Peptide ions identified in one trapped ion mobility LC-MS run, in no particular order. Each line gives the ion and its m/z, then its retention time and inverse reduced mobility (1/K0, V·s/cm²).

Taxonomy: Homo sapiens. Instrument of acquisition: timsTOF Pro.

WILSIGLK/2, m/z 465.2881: 77.1 min, 1/K0 0.820
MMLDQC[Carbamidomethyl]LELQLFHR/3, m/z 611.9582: 81.0 min, 1/K0 0.882
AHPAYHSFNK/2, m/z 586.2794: 6.8 min, 1/K0 0.882
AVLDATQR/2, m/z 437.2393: 22.9 min, 1/K0 0.797
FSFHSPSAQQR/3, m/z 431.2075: 30.0 min, 1/K0 0.776
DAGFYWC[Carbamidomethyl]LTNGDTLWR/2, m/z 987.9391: 95.0 min, 1/K0 1.144
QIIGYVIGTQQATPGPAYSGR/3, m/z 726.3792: 64.2 min, 1/K0 0.970
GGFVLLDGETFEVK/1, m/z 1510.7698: 81.9 min, 1/K0 0.801
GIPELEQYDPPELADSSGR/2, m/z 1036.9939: 70.5 min, 1/K0 1.177
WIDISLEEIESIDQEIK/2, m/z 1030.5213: 102.4 min, 1/K0 1.188
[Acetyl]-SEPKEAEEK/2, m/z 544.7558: 21.9 min, 1/K0 0.866
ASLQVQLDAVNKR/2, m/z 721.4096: 41.8 min, 1/K0 1.047
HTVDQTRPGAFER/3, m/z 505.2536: 21.2 min, 1/K0 0.817
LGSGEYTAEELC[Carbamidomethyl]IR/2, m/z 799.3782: 54.1 min, 1/K0 1.052
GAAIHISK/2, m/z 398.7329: 13.7 min, 1/K0 0.786
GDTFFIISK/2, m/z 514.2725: 63.1 min, 1/K0 0.844
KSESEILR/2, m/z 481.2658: 15.0 min, 1/K0 0.832
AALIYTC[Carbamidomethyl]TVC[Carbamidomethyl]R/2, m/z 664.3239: 45.3 min, 1/K0 0.962
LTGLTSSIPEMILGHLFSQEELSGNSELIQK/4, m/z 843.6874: 106.6 min, 1/K0 1.040
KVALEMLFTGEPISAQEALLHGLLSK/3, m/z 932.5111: 101.1 min, 1/K0 1.169
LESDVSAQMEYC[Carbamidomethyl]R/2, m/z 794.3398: 41.8 min, 1/K0 1.037
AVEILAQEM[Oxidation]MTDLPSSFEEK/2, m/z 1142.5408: 81.6 min, 1/K0 1.264
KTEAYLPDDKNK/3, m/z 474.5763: 17.8 min, 1/K0 0.780
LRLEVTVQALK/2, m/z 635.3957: 54.4 min, 1/K0 0.993
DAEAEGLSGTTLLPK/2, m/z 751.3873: 60.8 min, 1/K0 1.117
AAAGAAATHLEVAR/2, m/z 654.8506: 27.9 min, 1/K0 1.020
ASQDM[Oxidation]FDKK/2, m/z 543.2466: 4.3 min, 1/K0 0.865
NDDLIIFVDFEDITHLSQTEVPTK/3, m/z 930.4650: 105.1 min, 1/K0 1.012
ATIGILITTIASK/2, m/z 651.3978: 79.6 min, 1/K0 0.977
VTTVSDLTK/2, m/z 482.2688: 38.0 min, 1/K0 0.840
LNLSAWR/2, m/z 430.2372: 49.3 min, 1/K0 0.769
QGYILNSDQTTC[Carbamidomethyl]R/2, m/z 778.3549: 36.6 min, 1/K0 1.025
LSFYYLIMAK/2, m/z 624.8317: 86.2 min, 1/K0 0.957
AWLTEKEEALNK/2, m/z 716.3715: 40.0 min, 1/K0 1.013
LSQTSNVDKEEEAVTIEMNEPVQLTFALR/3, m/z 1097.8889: 87.6 min, 1/K0 1.094
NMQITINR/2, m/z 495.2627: 36.6 min, 1/K0 0.830
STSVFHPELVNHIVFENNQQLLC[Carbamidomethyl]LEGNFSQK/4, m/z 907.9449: 87.5 min, 1/K0 0.963
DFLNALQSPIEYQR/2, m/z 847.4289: 80.4 min, 1/K0 1.102
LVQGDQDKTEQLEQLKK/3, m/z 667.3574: 32.6 min, 1/K0 0.943
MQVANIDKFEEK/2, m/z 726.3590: 42.4 min, 1/K0 1.057
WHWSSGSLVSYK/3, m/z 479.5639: 53.0 min, 1/K0 0.790
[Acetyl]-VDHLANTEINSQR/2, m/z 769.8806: 47.0 min, 1/K0 1.032
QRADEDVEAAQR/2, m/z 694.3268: 16.9 min, 1/K0 0.957
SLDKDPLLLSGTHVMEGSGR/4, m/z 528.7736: 55.4 min, 1/K0 0.845
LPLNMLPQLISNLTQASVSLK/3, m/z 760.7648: 111.0 min, 1/K0 1.000
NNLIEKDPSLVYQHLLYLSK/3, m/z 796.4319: 74.4 min, 1/K0 1.056
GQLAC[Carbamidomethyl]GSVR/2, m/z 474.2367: 18.9 min, 1/K0 0.815
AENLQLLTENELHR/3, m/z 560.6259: 53.7 min, 1/K0 0.867
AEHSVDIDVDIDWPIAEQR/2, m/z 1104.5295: 77.1 min, 1/K0 1.239